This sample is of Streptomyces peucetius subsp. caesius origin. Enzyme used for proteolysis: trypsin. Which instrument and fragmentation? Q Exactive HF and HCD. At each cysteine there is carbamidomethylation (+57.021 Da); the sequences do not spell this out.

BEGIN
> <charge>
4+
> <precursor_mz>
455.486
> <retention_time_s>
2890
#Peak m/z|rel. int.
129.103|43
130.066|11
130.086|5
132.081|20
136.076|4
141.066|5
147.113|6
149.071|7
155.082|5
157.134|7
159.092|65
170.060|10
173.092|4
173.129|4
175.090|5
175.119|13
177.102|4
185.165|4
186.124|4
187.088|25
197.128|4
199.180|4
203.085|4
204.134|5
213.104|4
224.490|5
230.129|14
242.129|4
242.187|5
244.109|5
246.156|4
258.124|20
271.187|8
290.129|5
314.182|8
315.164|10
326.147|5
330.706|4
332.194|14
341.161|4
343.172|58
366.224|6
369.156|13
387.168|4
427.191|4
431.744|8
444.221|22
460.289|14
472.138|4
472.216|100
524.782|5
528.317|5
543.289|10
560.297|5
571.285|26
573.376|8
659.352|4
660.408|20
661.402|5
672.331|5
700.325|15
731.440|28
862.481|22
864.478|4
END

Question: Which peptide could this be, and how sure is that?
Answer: RADEVEAWMASLKQGK
Estimated confidence: 99%
Alternative assignments: nothing close

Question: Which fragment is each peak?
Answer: [(147.113, "y1 +K"), (204.134, "y2 +G"), (332.194, "y3 +Q"), (460.289, "y4 +K"), (573.376, "y5 +L"), (660.408, "y6 +S"), (330.706, "y6^2"), (731.440, "y7 +A"), (366.224, "y7^2"), (862.481, "y8 +M"), (431.744, "y8^2"), (524.782, "y9^2 +W"), (560.297, "y10^2 +A"), (343.172, "b3 +RAD"), (472.216, "b4 +E"), (571.285, "b5 +V"), (700.325, "b6 +E"), (129.103, "y1-H2O"), (130.086, "y1-NH3"), (186.124, "y2-H2O"), (314.182, "y3-H2O"), (315.164, "y3-NH3"), (326.147, "b3-NH3"), (444.221, "a4"), (543.289, "a5"), (672.331, "a6"), (175.090, "MA-CO internal"), (203.085, "MA internal"), (230.129, "AW-CO internal"), (242.187, "LK internal"), (258.124, "AW internal"), (369.156, "EAW-H2O internal"), (387.168, "EAW internal"), (159.092, "immonium W")]

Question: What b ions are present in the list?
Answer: b3, b4, b5 and b6.

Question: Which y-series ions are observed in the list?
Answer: y1, y2, y3, y4, y5, y6, y7, y8, y9 and y10.

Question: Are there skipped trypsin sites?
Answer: Number missed: 2, directly after R1 and K13.

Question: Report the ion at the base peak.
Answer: m/z 472.216: b4, the first 4 residues (RADE), charge 1+.